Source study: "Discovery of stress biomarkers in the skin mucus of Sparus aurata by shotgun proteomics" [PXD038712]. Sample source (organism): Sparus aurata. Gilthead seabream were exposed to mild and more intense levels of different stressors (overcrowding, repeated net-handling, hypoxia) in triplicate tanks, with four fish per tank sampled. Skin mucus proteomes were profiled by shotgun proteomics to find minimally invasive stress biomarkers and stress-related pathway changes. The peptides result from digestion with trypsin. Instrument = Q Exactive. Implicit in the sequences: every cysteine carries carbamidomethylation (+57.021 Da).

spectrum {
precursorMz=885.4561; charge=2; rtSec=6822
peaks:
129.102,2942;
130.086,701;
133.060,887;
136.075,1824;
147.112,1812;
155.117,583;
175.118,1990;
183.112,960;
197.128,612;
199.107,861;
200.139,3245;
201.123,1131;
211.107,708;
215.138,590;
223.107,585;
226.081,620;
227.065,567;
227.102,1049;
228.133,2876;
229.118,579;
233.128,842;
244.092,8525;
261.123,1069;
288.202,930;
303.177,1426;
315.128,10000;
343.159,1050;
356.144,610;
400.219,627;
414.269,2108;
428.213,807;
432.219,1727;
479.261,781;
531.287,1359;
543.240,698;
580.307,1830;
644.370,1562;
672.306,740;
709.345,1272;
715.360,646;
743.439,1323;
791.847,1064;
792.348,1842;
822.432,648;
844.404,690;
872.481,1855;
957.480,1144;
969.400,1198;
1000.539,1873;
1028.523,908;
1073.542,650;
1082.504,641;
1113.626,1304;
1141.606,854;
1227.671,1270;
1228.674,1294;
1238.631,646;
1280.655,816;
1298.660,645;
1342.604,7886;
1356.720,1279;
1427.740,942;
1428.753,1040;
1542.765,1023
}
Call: NLDAENLQEVLVEQR
Confidence in the match: 0.99
Mods: none | Chemical formula: C74H124N22O28 | Theoretical neutral mass: 1768.8955 Da | Error: +1.2 ppm | Explained intensity: 30% | Cleavages seen: 12 of 14 | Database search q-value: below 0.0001 | Organism: Sparus aurata
Labelled peaks:
y1: 175.118
a2: 200.139
b2-17: 211.107
b2: 228.133
y2: 303.177
b3: 343.159
y3: 432.219
y4: 531.287
b5: 543.240
y5: 644.370
y6: 743.439
y7: 872.481
y8: 1000.539
y9: 1113.626
y10: 1227.671
y10 isotope: 1228.674
y12: 1427.740
y12 isotope: 1428.753
y13: 1542.765
Probably mixed in: DQAIPYICNDYEIR, 2+, precursor 885.41. Ions: b2 244.092, y2 288.202, b3 315.128, b4 428.213, y4 580.307, y7 969.400, y10 1342.604